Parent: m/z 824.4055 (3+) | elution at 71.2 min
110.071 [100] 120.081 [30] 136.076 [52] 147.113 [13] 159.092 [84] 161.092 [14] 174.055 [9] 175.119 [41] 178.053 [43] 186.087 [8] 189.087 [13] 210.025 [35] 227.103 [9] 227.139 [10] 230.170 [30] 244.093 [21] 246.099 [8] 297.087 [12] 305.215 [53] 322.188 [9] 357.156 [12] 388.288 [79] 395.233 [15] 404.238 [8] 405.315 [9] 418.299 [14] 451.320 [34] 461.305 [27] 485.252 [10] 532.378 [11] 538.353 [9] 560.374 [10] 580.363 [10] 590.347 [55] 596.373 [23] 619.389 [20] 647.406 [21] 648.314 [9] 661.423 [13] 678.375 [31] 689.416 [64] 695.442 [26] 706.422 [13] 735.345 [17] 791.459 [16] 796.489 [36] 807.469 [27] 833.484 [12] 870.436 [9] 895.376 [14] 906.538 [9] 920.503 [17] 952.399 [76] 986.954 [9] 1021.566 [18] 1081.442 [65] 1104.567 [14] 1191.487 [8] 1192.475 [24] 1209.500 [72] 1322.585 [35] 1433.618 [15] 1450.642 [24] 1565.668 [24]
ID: TSWK[+304.2071]VDQLQEGC[+57.0215]SYYFR (confidence 0.99)
Mods: a TMTpro tag on K4 and carbamidomethylation on C12
Molecular formula: C105[13C]7H164N26[15N]2O33S
Theoretical neutral mass: 2470.1912 Da
Share of listed intensity explained: 53%
Backbone bonds with an ion: 14 of 16
Protein: Titin (Ttn, A2ASS6)
Location: 23797-23813
Identified fragments: 120.081 F immonium, 136.076 Y immonium, 159.092 W immonium, 161.092 a2, 175.119 y1, 189.087 b2, 244.093 internal DQ, 305.215 intact tag, 322.188 y2, 357.156 b3-H2O, 395.233 b4-H2O(2+), 404.238 b4(2+), 485.252 y3, 532.378 internal K[+304.2071]V, 619.389 internal WK[+304.2071], 647.406 internal K[+304.2071]VD, 648.314 y4, 706.422 internal SWK[+304.2071], 735.345 y5, 807.469 b4, 833.484 internal WK[+304.2071]VD, 895.376 y6, 906.538 b5, 952.399 y7, 1021.566 b6, 1081.442 y8, 1191.487 y9-H2O, 1192.475 y9-NH3, 1209.500 y9, 1322.585 y10, 1433.618 y11-NH3, 1450.642 y11, 1565.668 y12

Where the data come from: The study covers Acyrthosiphon pisum and Mus musculus. The sample: material: tissue membrane protein fraction (pooled TMT mix of six tissues); tmt channels: kidney, heart, brain, liver, brown adipose tissue, white adipose tissue (2 replicates each), tissue mixture; extract: SDC-ACE enriched de-palmitoylated peptides; method: TMTpro labelling, high pH RP fractionation, Orbitrap Exploris 480, HCD; fraction: high pH fraction 04. The proteins had been digested by trypsin. Spectra were acquired by HCD fragmentation.